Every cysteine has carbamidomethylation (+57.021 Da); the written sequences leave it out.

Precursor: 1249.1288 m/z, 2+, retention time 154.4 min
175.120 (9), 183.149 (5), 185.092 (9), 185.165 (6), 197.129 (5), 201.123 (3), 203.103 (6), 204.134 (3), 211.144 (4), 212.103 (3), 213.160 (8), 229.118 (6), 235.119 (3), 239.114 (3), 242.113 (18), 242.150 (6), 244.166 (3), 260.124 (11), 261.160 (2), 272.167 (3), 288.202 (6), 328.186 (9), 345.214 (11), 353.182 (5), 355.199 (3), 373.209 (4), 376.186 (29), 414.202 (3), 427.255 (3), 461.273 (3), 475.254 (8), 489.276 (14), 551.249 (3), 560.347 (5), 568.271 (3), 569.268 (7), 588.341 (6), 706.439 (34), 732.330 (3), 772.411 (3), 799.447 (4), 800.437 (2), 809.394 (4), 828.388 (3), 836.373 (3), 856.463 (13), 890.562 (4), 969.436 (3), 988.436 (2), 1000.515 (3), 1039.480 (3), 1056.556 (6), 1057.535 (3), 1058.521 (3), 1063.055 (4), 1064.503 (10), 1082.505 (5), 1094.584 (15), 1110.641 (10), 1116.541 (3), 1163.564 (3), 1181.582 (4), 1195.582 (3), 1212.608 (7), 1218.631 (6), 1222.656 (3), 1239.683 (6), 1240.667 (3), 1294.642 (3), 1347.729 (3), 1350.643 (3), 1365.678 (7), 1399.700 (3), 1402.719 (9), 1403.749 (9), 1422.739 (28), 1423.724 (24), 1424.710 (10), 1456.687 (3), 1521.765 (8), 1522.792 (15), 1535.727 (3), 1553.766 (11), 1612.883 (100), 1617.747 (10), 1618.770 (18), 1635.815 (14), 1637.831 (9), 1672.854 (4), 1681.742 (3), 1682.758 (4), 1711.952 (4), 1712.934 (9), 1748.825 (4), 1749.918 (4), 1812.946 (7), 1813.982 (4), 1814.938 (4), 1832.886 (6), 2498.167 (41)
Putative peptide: QLQTDYLNVGFYQAGPGGVSINR (0.98)
Modified residues: none | Chemical formula: C111H169N31O35 | Theoretical neutral mass: 2496.2397 Da | Precursor error: +1.3 ppm | Bond coverage: 11 of 22 | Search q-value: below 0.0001 | Protein: Eukaryotic translation initiation factor 3 subunit H (A0A3Q0KV84) | Position in protein: 87-109 | Protein's organism: Schistosoma mansoni | Observed mass: 2496.243 Da
Assignments: 175.120: y1; 242.150: b2; 353.182: b3-NH3; 489.276: y4; 568.271: b5-H2O; 588.341: y5; 732.330: b6-NH3; 799.447: y8; 856.463: y9; 1057.535: b9-H2O; 1058.521: b9-NH3; 1218.631: y12; 1365.678: y13; 1422.739: y14; 1424.710: b12-H2O; 1521.765: y15; 1618.770: y16-NH3; 1635.815: y16

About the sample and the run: Material from Schistosoma mansoni was analysed. Proteins were cut into peptides with trypsin.